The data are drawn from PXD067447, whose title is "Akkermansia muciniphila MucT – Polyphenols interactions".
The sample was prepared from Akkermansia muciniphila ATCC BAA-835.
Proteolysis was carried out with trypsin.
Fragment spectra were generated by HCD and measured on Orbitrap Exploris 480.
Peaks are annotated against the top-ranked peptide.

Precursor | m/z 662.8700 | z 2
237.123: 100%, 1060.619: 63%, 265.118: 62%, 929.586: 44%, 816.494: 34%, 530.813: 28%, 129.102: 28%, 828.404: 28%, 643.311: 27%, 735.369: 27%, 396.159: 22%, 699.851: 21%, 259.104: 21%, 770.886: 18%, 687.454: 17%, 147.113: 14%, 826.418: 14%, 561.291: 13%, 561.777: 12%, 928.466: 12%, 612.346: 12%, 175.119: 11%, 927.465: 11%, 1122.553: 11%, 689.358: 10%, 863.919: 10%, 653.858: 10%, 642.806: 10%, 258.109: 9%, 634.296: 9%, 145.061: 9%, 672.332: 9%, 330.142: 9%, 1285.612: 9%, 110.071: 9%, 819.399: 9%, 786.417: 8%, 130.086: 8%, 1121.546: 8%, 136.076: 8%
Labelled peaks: {"y1 +K": 147.113, "y6": 687.454, "y7 +E": 816.494, "y8 +L": 929.586, "y9 +M": 1060.619, "y9²⁺": 530.813, "y10²⁺ +Y": 612.346, "b2 +TY": 265.118, "b3 +M": 396.159, "y1-H2O": 129.102, "y1-NH3": 130.086, "a2": 237.123, "p-H2O²⁺": 653.858, "immonium Y": 136.076}
Candidate peptides:
1. TYMLENGKLKK 99%
Molecular formula: C59H101N15O17S | Error: +2.6 ppm | Bond coverage: 6 of 10 | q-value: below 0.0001